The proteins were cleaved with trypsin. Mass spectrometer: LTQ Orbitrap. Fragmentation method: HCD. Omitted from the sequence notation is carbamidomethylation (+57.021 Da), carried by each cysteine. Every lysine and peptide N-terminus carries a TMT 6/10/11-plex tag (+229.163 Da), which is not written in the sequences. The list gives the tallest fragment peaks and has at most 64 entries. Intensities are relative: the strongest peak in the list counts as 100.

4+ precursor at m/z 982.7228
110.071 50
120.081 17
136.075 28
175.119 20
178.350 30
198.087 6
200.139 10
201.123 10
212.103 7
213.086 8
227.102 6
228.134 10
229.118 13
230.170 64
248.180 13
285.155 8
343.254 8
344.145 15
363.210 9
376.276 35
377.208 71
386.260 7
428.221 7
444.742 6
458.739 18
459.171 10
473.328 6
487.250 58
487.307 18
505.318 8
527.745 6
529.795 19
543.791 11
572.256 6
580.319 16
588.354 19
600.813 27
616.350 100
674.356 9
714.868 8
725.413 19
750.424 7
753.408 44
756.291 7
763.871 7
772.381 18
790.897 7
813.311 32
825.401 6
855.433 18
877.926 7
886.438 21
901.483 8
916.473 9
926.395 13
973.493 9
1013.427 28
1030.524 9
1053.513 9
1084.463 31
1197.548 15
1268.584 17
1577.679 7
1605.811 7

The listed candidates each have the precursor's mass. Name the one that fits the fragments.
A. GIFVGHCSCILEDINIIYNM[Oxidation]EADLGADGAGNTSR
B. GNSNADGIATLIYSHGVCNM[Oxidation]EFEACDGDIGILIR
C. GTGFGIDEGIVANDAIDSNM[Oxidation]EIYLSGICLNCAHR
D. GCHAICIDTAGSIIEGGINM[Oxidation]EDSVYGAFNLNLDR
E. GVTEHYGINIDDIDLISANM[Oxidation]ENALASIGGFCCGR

Answer E: GVTEHYGINIDDIDLISANM[Oxidation]ENALASIGGFCCGR. Matched b and y ion counts: 1 for A, 2 for B, 1 for C, 1 for D and 22 for E.

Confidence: probable
What each peak is:
110.071 immonium H
120.081 immonium F
136.075 immonium Y
175.119 y1+
200.139 int IN-CO
201.123 int VT
228.134 int IN
229.118 int ID
230.170 tag ion
285.155 int GIN
344.145 int IDD
377.208 b5++
386.260 b2+
458.739 b6++
459.171 int DDID
487.250 b7++
487.307 b3+
543.791 b8++
588.354 a4+
600.813 b9++
616.350 b4+
714.868 b11++
725.413 a5+
753.408 b5+
756.291 y6+
763.871 b12-NH3++
772.381 b12++
813.311 y7+
877.926 b14-NH3++
886.438 b14++
916.473 b6+
926.395 y8+
973.493 b7+
1013.427 y9+
1084.463 y10+
1197.548 y11+
1268.584 y12+